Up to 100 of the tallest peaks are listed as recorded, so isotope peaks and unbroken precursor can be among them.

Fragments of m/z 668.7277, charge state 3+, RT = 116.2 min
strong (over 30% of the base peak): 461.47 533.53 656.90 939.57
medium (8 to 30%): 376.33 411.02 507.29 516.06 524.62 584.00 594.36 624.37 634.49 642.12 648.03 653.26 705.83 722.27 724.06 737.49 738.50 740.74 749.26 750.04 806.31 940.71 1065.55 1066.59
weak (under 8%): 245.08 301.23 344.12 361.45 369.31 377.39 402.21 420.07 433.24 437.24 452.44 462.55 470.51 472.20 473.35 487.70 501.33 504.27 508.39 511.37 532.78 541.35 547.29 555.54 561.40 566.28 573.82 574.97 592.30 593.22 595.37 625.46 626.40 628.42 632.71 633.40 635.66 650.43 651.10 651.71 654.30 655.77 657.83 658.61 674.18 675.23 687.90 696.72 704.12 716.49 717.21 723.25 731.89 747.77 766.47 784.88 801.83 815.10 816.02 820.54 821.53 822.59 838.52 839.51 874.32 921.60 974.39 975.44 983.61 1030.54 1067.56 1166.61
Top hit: [+229.1629]-APILITTPM[+15.9949]VQSMK[+229.1629], 0.99
Precursor mass error: +2.4 ppm; Bond coverage: 11 of 13; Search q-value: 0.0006; Source protein: NAD(P) transhydrogenase, mitochondrial (PAPYR_8461, B0F474); Organism: Paratrimastix pyriformis; Measured neutral mass: 2003.161 Da; Stretches of unproven order: P2-I3, P8-M9
Peak assignments: 301.23 b1, 376.33 y1, 377.39 y1 M+1, 461.47 b7-H2O++, 507.29 y2, 508.39 y2 M+1, 511.37 b3, 533.53 y7++, 584.00 y8++, 592.30 b9++, 594.36 y3, 595.37 y3 M+1, 624.37 b4, 625.46 b4 M+1, 634.49 y9++, 642.12 b10++, 705.83 b11++, 722.27 y4, 723.25 y4 M+1, 737.49 b5, 738.50 b5 M+1, 749.26 b12++, 820.54 b6-H2O, 821.53 y5, 822.59 y5 M+1, 838.52 b6, 839.51 b6 M+1, 921.60 b7-H2O, 939.57 b7, 940.71 b7 M+1, 1065.55 y7, 1066.59 y7 M+1, 1166.61 y8

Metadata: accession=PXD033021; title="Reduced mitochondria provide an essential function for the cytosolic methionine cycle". Sample species: Paratrimastix pyriformis. Sample details: material: cells; tmt channels: differential centrifugation subcellular fractions (LOPIT). The proteins had been digested by trypsin. MS2 spectra: CID, acquired on Orbitrap Fusion. Fragment tolerance: 0.5 m/z.